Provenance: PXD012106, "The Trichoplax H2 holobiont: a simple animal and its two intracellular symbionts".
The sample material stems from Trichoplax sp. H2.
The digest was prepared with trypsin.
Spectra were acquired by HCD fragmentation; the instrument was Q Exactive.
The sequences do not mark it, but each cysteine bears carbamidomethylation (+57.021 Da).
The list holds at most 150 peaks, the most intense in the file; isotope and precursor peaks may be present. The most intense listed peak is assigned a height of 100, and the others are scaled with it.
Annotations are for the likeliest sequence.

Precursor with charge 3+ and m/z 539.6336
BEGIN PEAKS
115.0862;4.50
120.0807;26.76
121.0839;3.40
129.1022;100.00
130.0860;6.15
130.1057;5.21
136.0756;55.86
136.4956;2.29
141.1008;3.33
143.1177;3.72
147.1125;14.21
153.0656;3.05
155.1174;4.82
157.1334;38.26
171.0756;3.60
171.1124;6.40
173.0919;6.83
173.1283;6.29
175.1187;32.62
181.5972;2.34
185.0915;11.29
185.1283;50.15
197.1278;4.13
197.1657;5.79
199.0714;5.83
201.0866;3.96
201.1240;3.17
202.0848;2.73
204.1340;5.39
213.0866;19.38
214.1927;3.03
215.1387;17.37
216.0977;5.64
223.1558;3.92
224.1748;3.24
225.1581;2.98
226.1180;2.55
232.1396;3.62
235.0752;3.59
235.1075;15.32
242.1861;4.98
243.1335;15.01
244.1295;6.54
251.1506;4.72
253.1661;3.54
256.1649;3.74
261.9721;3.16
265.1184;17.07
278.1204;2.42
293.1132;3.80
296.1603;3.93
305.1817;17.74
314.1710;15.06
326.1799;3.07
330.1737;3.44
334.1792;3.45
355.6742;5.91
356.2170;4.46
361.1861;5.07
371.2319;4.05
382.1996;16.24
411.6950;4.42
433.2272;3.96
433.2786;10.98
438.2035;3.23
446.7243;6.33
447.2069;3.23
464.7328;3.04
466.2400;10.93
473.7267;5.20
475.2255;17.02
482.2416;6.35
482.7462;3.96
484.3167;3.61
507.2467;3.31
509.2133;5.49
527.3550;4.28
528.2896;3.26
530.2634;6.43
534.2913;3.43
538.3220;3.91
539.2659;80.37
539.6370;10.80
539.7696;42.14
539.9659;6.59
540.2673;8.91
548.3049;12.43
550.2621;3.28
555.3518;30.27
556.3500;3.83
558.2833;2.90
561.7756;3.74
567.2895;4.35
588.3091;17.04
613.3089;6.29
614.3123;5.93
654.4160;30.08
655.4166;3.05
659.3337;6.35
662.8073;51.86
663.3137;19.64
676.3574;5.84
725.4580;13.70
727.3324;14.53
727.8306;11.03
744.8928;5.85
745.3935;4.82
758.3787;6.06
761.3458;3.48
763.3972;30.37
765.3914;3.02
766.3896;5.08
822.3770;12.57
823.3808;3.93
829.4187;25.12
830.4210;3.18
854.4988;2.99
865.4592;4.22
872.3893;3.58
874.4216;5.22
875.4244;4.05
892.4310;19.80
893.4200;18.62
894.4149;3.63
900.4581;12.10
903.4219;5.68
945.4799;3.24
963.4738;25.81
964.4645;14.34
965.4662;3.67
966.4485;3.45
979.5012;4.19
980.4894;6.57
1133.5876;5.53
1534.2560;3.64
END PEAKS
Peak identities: y(1)-H2O+ 129.10, y(1)-NH3+ 130.09, y(1)-H2O+ 13C 130.11, y(1)+ 147.11, a(2)+ 214.19, b(2)-H2O+ 224.17, b(2)-NH3+ 225.16, b(2)+ 242.19, y(6)-H2O++ 330.17, y(8)-NH3++ 438.20, y(8)++ 446.72, b(4)+ 484.32, prec+++ 539.64, y(5)+ 548.30, y(10)-H2O++ 558.28, y(10)++ 567.29, y(6)-H2O+ 659.33, b(6)+ 725.46, y(8)-H2O+ 874.42, y(8)-H2O+ 13C 875.42, y(8)+ 892.43, y(10)+ 1133.59
Proposed sequence: IKIEQLSQENSSLK (90%)
Mods: none
Molecular formula: C69H121N19O25
Explained intensity: 17%
Bond coverage: 5 of 13
Protein: X-box-binding protein 1 (TRIADDRAFT_64159, B3S4E1)
Residues: 89-102
Order not shown by the fragments: I1-K2, I3-E4, Q5-L6, S7-E9, N10-L13
Probably co-isolated: IAASM(ox)LNEGR (2+), giving y(1)+ 175.12, b(2)+ 185.13, y(2)+ 232.14, b(3)+ 256.16, y(3)+ 361.19, y(4)+ 475.23, y(5)+ 588.31, y(7)+ 822.38, y(8)+ 893.42, b(9)+ 903.42